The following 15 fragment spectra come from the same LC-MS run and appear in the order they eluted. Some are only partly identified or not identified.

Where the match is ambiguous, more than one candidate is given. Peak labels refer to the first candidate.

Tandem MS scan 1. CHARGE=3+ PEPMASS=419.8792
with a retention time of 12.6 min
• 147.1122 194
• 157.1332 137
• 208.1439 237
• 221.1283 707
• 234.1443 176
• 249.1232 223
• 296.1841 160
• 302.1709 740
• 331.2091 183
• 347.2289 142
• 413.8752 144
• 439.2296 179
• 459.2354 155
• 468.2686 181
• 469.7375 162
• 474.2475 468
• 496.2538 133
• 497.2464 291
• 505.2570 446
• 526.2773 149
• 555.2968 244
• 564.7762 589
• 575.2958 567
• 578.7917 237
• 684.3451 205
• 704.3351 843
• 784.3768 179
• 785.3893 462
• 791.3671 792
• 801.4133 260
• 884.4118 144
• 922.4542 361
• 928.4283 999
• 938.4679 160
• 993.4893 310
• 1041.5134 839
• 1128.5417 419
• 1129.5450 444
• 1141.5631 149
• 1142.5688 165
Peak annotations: -
Peptide: unidentified

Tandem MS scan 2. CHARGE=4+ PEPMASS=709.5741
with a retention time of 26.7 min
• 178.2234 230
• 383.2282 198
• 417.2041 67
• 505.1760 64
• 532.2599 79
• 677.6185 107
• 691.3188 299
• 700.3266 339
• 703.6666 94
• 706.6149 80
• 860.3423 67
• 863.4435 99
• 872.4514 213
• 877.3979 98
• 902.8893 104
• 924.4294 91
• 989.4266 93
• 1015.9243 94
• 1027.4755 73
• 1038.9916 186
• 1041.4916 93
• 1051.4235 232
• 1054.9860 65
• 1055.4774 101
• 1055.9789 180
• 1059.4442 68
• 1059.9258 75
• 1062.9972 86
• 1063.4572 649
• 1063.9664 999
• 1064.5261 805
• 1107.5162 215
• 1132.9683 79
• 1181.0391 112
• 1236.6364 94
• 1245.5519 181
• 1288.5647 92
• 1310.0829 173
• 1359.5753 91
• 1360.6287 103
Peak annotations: [(902.8893, "y16^2+"), (1015.9243, "y18^2+ +PE"), (677.6185, "y18^3+"), (1059.4442, "y19^2+ +S"), (706.6149, "y19^3+"), (989.4266, "z8"), (1051.4235, "z19^2+"), (1132.9683, "z20^2+ +Y"), (1236.6364, "c11"), (924.4294, "c17^2+"), (1038.9916, "c19^2+ +QT"), (1107.5162, "c20^2+ +H"), (1181.0391, "c21^2+ +M(ox)"), (1245.5519, "c22^2+ +E"), (1310.0829, "c23^2+ +E"), (860.3423, "y7-NH3")]
Peptide: LNTIIYSPESTDSGNTHQTHM(ox)EESK
Confidence: very likely
Elemental formula: C117H183N33O47S
Calculated monoisotopic mass: 2834.2665 Da
Precursor error: +0.3 ppm
Order not fixed by the main ion series: L1-I5, P8-E9, S10-T11, D12-H17, Q18-T19, S24-K25

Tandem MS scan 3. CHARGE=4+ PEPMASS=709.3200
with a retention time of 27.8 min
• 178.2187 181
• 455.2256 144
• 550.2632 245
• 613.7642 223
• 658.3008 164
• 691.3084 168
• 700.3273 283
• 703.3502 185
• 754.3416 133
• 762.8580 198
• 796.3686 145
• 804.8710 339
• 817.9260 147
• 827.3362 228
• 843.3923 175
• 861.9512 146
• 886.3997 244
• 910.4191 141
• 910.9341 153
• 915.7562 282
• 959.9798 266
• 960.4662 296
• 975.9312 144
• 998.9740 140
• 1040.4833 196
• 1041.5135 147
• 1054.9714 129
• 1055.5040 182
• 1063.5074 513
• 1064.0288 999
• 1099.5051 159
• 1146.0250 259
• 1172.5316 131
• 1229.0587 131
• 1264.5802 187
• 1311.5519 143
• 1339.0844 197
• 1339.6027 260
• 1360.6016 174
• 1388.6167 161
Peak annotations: [(658.3008, "y5"), (613.7642, "y10^2+"), (1360.6016, "y24^2+"), (1311.5519, "z11"), (1172.5316, "z21^2+"), (1229.0587, "z22^2+ +L"), (754.3416, "b14^2+"), (804.8710, "b15^2+ +T"), (886.3997, "c7"), (1099.5051, "c9 +RG"), (550.2632, "c9^2+"), (762.8580, "c14^2+"), (910.4191, "c17^2+ +TPP"), (959.9798, "c18^2+ +V"), (1146.0250, "c21^2+ +C(cam)DP"), (1339.0844, "c24^2+ +C(cam)PE"), (796.3686, "b15-NH3^2+")]
Peptide: NSC(cam)LAWHRGAPAGETPPVC(cam)DPC(cam)PER
Confidence: near certain
Elemental formula: C118H180N38O38S3
Calculated monoisotopic mass: 2833.2483 Da
Precursor error: +0.9 ppm
Order not fixed by the main ion series: S2-C3, A5-H7, R8-G9, A10-E14, C19-D20, C22-E24

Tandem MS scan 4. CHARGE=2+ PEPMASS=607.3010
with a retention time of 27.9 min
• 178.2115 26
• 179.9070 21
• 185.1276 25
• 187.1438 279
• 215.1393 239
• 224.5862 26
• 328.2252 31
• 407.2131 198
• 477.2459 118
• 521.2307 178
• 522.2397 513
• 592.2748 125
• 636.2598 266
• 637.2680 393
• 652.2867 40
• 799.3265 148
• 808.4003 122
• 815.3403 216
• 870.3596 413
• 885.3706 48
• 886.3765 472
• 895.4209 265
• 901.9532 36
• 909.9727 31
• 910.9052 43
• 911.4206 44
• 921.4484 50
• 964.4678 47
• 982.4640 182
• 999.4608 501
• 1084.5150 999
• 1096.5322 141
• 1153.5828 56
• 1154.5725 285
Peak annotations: -
Peptide: no reliable match

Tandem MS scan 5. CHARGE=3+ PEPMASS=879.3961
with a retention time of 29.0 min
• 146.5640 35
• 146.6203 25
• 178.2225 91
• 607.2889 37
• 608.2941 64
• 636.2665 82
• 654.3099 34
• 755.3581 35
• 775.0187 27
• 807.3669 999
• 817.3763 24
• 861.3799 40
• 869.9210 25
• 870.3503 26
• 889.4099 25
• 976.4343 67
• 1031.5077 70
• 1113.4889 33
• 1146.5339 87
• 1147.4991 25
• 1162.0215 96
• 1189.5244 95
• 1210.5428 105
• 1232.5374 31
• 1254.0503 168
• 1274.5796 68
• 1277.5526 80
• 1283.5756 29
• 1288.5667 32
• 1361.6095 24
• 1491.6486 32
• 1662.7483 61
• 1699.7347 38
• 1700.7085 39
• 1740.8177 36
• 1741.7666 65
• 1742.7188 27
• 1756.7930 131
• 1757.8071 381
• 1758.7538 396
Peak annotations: [(817.3763, "y7"), (1113.4889, "y21^2+"), (1162.0215, "y22^2+ +P"), (775.0187, "y22^3+"), (1210.5428, "y23^2+ +P"), (807.3669, "y23^3+"), (607.2889, "z5"), (1189.5244, "z11"), (1491.6486, "z15"), (654.3099, "c6"), (755.3581, "c7 +T"), (1031.5077, "c9 +LY"), (1146.5339, "c10 +D"), (1361.6095, "c13 +SGA"), (1662.7483, "c16 +SVD"), (1254.0503, "c24^2+"), (1274.5796, "y12-H2O"), (608.2941, "z5+H"), (889.4099, "z8+H"), (976.4343, "z9+H")]
Peptide: SEPPPETLYDSGASVDSSGHTVM(ox)EK
Confidence: near certain
Elemental formula: C110H170N28O45S
Calculated monoisotopic mass: 2635.1596 Da
Precursor error: +2.6 ppm
Order not fixed by the main ion series: S1-E2, P5-E6, L8-Y9, S11-A13, V15-D16, G19-H20, T21-E24

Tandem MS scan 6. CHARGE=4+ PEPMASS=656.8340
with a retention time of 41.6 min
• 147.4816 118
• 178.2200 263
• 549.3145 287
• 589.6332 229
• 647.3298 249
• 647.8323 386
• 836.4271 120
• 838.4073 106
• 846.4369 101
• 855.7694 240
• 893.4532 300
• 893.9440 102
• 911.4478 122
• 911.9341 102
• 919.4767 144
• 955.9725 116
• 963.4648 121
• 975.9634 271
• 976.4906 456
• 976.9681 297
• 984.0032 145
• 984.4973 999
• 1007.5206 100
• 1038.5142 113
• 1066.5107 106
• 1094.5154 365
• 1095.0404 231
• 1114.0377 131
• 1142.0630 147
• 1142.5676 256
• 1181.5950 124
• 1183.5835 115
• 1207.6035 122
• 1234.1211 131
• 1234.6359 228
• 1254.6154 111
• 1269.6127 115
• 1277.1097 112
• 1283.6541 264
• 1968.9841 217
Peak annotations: [(589.6332, "y17^3+"), (1038.5142, "y20^2+ +PPD"), (1181.5950, "z11"), (1094.5154, "z21^2+"), (1207.6035, "z23^2+ +LL"), (549.3145, "b5"), (893.4532, "c17^2+"), (1007.5206, "c19^2+ +LD"), (1142.0630, "c22^2+ +DPG"), (1234.1211, "c24^2+ +LA"), (976.4906, "y9-NH3"), (647.3298, "y12-H2O^2+"), (647.8323, "y12-H2O^2+ isotope"), (1142.5676, "c22^2+ isotope")]
Peptide: GHLLQPPDPGLTSNFGHLDDPGLAR
Confidence: very likely
Elemental formula: C116H178N34O36
Calculated monoisotopic mass: 2623.3143 Da
Precursor error: -2.8 ppm
Order not fixed by the main ion series: G1-H2, P6-D8, P9-N14, F15-H17, L18-D19, D20-G22, L23-A24

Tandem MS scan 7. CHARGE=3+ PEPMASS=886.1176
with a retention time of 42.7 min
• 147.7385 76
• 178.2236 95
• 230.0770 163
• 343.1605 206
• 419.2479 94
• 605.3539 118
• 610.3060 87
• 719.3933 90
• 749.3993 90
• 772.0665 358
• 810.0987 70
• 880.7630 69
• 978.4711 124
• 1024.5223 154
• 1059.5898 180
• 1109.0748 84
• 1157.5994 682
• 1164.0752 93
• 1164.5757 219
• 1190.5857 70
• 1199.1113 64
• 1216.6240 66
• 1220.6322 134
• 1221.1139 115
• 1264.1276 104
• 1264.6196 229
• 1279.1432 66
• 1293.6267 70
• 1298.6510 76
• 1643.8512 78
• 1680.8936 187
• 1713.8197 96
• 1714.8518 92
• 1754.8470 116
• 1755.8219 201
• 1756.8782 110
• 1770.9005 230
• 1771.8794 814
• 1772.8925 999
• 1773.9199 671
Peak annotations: [(1109.0748, "y21^2+"), (1157.5994, "y22^2+ +P"), (772.0665, "y22^3+"), (1216.6240, "z12"), (230.0770, "b2 +ND"), (343.1605, "b3 +I"), (978.4711, "c9"), (1164.0752, "c22^2+"), (1220.6322, "c23^2+ +L"), (1264.1276, "c24^2+ +S"), (419.2479, "z4+H"), (605.3539, "z6+H"), (719.3933, "z7+H"), (1680.8936, "z16+H"), (610.3060, "c6-H"), (1164.5757, "c22^2+ isotope"), (1264.6196, "c24^2+ isotope")]
Peptide: NDIPGPGFYNVIHQSPVSNSVSLSK
Confidence: very likely
Elemental formula: C118H182N32O38
Calculated monoisotopic mass: 2655.3293 Da
Precursor error: +0.6 ppm
Order not fixed by the main ion series: N1-D2, G5-Y9, N10-H13, Q14-S22

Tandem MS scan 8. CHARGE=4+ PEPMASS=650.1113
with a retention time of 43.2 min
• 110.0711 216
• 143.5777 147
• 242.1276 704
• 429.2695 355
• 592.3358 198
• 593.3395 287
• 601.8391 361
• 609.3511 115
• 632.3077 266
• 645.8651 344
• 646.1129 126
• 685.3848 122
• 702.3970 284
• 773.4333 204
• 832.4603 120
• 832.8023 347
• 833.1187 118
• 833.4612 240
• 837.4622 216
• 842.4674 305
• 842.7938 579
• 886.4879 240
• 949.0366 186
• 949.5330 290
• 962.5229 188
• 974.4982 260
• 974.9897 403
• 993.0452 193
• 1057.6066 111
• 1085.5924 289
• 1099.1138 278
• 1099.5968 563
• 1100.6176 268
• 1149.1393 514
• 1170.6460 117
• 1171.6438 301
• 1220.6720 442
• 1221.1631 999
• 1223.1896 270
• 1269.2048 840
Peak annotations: [(601.8391, "y12^2+"), (609.3511, "y18^3+"), (429.2695, "z4"), (592.3358, "z5 +Y"), (949.0366, "z19^2+"), (1099.5968, "z22^2+ +TIS"), (1149.1393, "z23^2+ +V"), (702.3970, "c6"), (886.4879, "c8 +SP"), (1171.6438, "c11 +LAT"), (1085.5924, "c21^2+"), (1220.6720, "c24^2+ +AAK"), (1099.1138, "y22-NH3^2+"), (593.3395, "z5+H"), (837.4622, "b16-H2O^2+"), (1170.6460, "c11-H"), (645.8651, "precursor-NH3^4+"), (110.0711, "immonium H"), (646.1129, "precursor-NH3^4+ isotope"), (949.5330, "z19^2+ isotope"), (1221.1631, "c24^2+ isotope")]
Peptide: HFVTISSPLATQIPQAVGAAYAAKR
Confidence: very likely
Elemental formula: C118H189N33O33
Calculated monoisotopic mass: 2596.4126 Da
Precursor error: +1.4 ppm
Order not fixed by the main ion series: H1-F2, T4-S6, L9-T11, Q12-I13, P14-A20, A22-K24

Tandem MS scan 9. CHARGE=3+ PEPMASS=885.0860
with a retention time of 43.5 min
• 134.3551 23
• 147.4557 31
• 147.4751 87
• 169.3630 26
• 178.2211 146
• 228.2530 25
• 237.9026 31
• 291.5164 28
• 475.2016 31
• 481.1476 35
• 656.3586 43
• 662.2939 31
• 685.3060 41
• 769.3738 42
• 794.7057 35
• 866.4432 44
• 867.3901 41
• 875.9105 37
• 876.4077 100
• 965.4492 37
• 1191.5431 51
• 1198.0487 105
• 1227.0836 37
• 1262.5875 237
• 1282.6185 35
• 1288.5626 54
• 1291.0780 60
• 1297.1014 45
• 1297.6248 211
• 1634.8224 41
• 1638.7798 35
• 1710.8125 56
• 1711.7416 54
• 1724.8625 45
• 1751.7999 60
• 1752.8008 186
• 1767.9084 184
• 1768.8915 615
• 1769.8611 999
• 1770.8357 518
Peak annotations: [(965.4492, "y8"), (769.3738, "y14^2+"), (1191.5431, "y22^2+"), (794.7057, "y22^3+"), (662.2939, "z5"), (1634.8224, "z15"), (1227.0836, "z23^2+"), (685.3060, "c7"), (1198.0487, "c23^2+"), (1262.5875, "c24^2+ +E"), (475.2016, "y4-NH3")]
Peptide: SPSPSDPDYGLPPLAGHSLSWTDEK
Confidence: very likely
Elemental formula: C118H173N29O41
Calculated monoisotopic mass: 2652.2344 Da
Precursor error: +0.7 ppm
Order not fixed by the main ion series: S1-P2, P4-P7, D8-G10, P12-H17, S18-S20, W21-D23

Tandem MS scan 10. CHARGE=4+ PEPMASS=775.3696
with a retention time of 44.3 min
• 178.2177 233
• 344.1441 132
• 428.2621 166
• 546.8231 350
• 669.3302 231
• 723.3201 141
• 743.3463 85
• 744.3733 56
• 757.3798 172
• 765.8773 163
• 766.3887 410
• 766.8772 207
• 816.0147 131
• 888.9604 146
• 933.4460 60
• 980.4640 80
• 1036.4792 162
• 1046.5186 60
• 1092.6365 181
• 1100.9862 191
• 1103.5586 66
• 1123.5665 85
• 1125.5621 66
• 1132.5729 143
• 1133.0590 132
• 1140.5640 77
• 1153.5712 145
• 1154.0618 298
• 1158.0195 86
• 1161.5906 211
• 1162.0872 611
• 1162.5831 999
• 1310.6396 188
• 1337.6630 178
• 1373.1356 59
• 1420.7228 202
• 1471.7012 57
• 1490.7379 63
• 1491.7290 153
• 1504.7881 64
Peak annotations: [(428.2621, "y4"), (1153.5712, "y20^2+"), (723.3201, "c5"), (980.4640, "c8 +SLG"), (743.3463, "c13^2+"), (1036.4792, "c17^2+"), (1100.9862, "c18^2+ +E"), (1158.0195, "c19^2+ +N"), (1373.1356, "c23^2+")]
Peptide: WYNNQSLGHGSHSFIYYENM(ox)LLGVPR
Confidence: very likely
Elemental formula: C141H200N38O40S
Calculated monoisotopic mass: 3097.4505 Da
Precursor error: -0.4 ppm
Order not fixed by the main ion series: W1-Q5, L7-G8, H9-S13, F14-Y17, M20-L22, V24-R26

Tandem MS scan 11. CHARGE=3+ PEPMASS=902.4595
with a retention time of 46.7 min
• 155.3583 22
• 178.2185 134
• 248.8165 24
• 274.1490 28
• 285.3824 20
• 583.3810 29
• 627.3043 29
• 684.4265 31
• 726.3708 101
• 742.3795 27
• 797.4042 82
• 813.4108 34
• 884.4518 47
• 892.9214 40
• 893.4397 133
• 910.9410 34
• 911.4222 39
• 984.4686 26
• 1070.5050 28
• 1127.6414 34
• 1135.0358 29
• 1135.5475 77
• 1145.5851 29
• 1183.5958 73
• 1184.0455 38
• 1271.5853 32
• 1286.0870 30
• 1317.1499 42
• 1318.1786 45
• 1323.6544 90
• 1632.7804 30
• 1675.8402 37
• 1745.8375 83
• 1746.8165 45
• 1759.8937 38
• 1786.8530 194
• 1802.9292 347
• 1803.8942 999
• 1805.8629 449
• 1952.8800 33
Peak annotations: [(1135.5475, "y10"), (910.9410, "y17^2+"), (984.4686, "y18^2+ +F"), (1070.5050, "y20^2+ +TA"), (1135.0358, "y21^2+ +E"), (583.3810, "c5"), (684.4265, "c6 +T"), (1127.6414, "c11"), (274.1490, "z2+H")]
Peptide: LPILETAFPAGEPHPSPLDSIM(ox)SNR
Confidence: very likely
Elemental formula: C120H189N31O38S
Calculated monoisotopic mass: 2704.3531 Da
Precursor error: +1.3 ppm
Order not fixed by the main ion series: L1-L4, P9-G11, E12-P15, S16-R25

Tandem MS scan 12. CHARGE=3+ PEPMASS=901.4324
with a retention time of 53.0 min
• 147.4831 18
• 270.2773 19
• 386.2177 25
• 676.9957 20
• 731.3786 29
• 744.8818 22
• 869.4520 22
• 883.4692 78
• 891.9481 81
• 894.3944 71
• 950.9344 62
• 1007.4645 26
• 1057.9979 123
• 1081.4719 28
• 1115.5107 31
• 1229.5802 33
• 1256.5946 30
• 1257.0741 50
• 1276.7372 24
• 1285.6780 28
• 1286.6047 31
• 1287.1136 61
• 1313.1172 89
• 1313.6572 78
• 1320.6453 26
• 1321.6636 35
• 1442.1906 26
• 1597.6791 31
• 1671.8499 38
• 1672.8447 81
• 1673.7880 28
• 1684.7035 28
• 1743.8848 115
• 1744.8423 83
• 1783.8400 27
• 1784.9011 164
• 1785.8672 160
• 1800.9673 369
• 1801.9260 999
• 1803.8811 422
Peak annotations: [(894.3944, "y17^2+"), (950.9344, "y18^2+ +I"), (1007.4645, "y19^2+ +L"), (1057.9979, "y20^2+ +T"), (1229.5802, "y23^2+ +ETL"), (386.2177, "z4"), (1081.4719, "z11"), (1597.6791, "z15"), (1684.7035, "z16 +S"), (1115.5107, "b20^2+"), (1276.7372, "c12"), (1287.1136, "c24^2+")]
Peptide: MLETLTLISSLGC(cam)WHGGEDEAAPSK
Confidence: very likely
Elemental formula: C116H184N30O40S2
Calculated monoisotopic mass: 2701.2728 Da
Precursor error: +1.0 ppm
Order not fixed by the main ion series: M1-L2, E3-L5, L11-G12, C13-W14, H15-E20, A22-S24

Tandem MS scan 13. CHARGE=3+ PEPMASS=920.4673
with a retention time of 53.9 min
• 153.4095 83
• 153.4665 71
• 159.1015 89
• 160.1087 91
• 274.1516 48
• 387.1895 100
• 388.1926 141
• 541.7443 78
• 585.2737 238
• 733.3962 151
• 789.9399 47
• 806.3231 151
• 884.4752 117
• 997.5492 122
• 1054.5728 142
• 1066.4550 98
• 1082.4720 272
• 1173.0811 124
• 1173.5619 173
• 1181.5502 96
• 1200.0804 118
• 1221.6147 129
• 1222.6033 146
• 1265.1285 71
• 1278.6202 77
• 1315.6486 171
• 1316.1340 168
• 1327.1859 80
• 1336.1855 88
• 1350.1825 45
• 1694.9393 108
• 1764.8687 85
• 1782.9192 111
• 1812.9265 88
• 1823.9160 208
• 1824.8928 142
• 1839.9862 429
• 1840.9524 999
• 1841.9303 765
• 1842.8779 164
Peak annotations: [(806.3231, "y6"), (1082.4720, "y8 +YL"), (541.7443, "y8^2+"), (1181.5502, "y9 +V"), (1173.0811, "y20^2+"), (159.1015, "z1 +R"), (387.1895, "z3 +NN"), (1066.4550, "z8"), (1278.6202, "z10 +LV"), (1221.6147, "z21^2+"), (1265.1285, "z22^2+ +S"), (1315.6486, "z23^2+ +T"), (733.3962, "b14^2+"), (789.9399, "b15^2+ +L"), (884.4752, "c8"), (997.5492, "c9 +L"), (1054.5728, "c10 +G"), (1694.9393, "c16"), (274.1516, "z2+H"), (1764.8687, "z15+H")]
Peptide: ITSLPAM(ox)HLGLLSDLVYLDC(cam)QNNR
Confidence: near certain
Elemental formula: C119H195N33O38S2
Calculated monoisotopic mass: 2758.3782 Da
Precursor error: +0.7 ppm
Order not fixed by the main ion series: P5-H8, L11-D14, Y17-L18, D19-Q21

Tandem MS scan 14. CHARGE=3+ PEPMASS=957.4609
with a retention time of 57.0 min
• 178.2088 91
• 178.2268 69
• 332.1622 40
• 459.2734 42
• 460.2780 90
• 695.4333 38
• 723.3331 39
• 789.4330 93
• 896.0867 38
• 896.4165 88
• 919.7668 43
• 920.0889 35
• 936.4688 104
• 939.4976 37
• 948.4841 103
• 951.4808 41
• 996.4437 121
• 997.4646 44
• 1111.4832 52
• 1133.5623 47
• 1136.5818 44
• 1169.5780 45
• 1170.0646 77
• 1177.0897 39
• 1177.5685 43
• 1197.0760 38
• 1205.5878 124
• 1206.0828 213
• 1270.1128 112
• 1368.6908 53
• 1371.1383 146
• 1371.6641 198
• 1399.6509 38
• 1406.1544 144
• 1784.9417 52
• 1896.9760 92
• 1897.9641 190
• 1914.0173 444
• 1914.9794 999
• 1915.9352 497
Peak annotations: [(951.4808, "y8"), (1133.5623, "y19^2+"), (1177.0897, "y20^2+ +S"), (1205.5878, "y21^2+ +G"), (1270.1128, "y22^2+ +E"), (896.0867, "y23^3+ +M(ox)"), (919.7668, "y24^3+ +A"), (459.2734, "z4"), (332.1622, "b3 +LAM(ox)"), (723.3331, "c7"), (996.4437, "c9 +C(cam)L"), (1111.4832, "c10 +D"), (1371.1383, "c24^2+"), (1197.0760, "y21-NH3^2+"), (460.2780, "z4+H"), (789.4330, "z7+H"), (936.4688, "z8+H"), (1136.5818, "z10+H"), (896.4165, "y23^3+ isotope"), (1206.0828, "y21^2+ isotope")]
Peptide: LAM(ox)EGSTC(cam)LDVFEHISLM(ox)TLDSLQK
Confidence: very likely
Elemental formula: C122H200N30O43S3
Calculated monoisotopic mass: 2869.3548 Da
Precursor error: +2.1 ppm
Order not fixed by the main ion series: C8-L9, V11-L17, M18-D21, S22-Q24

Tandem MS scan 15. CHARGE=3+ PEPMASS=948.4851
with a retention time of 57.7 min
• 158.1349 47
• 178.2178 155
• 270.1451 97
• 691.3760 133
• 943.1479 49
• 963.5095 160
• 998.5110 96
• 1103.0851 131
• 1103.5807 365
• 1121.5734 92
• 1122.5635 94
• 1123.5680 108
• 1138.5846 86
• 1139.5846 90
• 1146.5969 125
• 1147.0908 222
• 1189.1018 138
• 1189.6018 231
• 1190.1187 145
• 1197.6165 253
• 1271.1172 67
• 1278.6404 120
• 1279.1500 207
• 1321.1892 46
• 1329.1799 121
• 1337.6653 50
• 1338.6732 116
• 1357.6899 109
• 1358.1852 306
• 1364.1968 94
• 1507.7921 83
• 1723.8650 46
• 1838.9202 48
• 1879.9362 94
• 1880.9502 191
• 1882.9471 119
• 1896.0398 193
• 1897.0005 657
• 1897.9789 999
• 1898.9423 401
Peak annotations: [(1138.5846, "y10"), (1897.9789, "y16"), (1103.0851, "y19^2+ +PLP"), (1146.5969, "y20^2+ +S"), (1278.6404, "y22^2+ +YT"), (1122.5635, "z10"), (1337.6653, "z12 +NT"), (1189.1018, "z21^2+"), (963.5095, "c9"), (1507.7921, "c13"), (1329.1799, "c23^2+"), (1357.6899, "c24^2+ +G"), (1121.5734, "y10-NH3"), (1879.9362, "y16-H2O"), (1880.9502, "y16-NH3"), (691.3760, "z6+H"), (1338.6732, "z12+H"), (1882.9471, "z16+H"), (270.1451, "b3-H2O"), (1123.5680, "z10 isotope"), (1139.5846, "y10 isotope"), (1147.0908, "y20^2+ isotope"), (1189.6018, "z21^2+ isotope"), (1279.1500, "y22^2+ isotope"), (1358.1852, "c24^2+ isotope")]
Peptide: TSVYTSPLPFIFHNTTPSFNQLFGK
Confidence: very likely
Elemental formula: C135H195N31O37
Calculated monoisotopic mass: 2842.4330 Da
Precursor error: +0.2 ppm
Order not fixed by the main ion series: T1-V3, P7-P9, F10-H13, N14-T15, T16-F23

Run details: The sample: run type: standard; material: synthetic tryptic peptide pool. Recorded with EThcD fragmentation (instrument: Orbitrap Fusion ETD). Source: synthetic peptides.